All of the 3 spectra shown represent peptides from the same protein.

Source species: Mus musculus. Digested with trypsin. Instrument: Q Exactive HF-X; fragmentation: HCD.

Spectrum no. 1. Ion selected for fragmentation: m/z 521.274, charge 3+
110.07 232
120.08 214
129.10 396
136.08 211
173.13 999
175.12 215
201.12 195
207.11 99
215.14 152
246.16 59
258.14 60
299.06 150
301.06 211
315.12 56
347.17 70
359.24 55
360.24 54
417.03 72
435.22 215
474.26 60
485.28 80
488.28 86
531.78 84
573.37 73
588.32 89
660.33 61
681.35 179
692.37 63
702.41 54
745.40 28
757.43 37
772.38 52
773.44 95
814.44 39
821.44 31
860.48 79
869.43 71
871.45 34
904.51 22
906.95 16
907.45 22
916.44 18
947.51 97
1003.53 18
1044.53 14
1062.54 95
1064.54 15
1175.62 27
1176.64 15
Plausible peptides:
1. SLGELDSSAEGKGALK	firm
Labelled peaks: 129.10 y1-H2O; 173.13 a2; 201.12 b2; 258.14 b3; 474.26 y10^2; 531.78 y11^2; 573.37 y6; 588.32 y12^2; 681.35 y14^2; 702.41 y7; 773.44 y8; 860.48 y9; 947.51 y10; 1044.53 y11-H2O; 1062.54 y11; 1175.62 y12

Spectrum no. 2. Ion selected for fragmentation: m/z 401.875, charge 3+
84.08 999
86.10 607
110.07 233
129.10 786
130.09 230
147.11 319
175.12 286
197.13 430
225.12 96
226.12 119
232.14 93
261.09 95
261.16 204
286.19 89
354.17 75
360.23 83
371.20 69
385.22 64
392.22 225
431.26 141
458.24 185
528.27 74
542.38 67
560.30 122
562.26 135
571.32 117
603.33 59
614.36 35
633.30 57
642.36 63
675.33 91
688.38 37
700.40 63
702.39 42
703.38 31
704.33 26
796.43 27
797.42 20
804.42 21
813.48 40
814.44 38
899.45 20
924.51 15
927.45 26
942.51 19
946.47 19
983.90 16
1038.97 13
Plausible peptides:
1. RVDSIASGGEGR	firm
Labelled peaks: 86.10 Imm-L/I; 175.12 y1; 232.14 y2; 371.20 b3; 458.24 b4; 562.26 y6; 571.32 b5; 633.30 y7; 642.36 b6

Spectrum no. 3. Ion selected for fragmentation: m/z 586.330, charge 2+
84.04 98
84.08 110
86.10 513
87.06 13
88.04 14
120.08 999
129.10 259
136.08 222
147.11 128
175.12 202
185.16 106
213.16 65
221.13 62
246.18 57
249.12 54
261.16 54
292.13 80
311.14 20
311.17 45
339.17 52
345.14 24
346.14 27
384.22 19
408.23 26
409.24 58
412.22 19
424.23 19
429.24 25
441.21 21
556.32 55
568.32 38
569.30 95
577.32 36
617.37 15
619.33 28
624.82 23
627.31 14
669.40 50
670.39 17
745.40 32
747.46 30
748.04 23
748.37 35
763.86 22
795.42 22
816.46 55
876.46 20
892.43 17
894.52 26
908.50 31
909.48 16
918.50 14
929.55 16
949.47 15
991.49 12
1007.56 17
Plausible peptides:
1. QNIFLFYVK	firm
Labelled peaks: 84.04 Imm-Q-NH3; 84.08 Imm-K-NH3; 86.10 Imm-L/I; 87.06 Imm-N; 120.08 Imm-F; 129.10 y1-H2O; 136.08 Imm-Y; 147.11 y1; 246.18 y2; 261.16 internal-IF; 311.14 internal-FY; 339.17 b3-NH3; 408.23 internal-FLF; 409.24 y3; 556.32 y4; 577.32 precursor-H2O^2; 669.40 y5; 745.40 b6-H2O; 816.46 y6; 929.55 y7

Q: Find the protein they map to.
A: Microtubule cross-linking factor 1 (Mtcl1, Q3UHU5).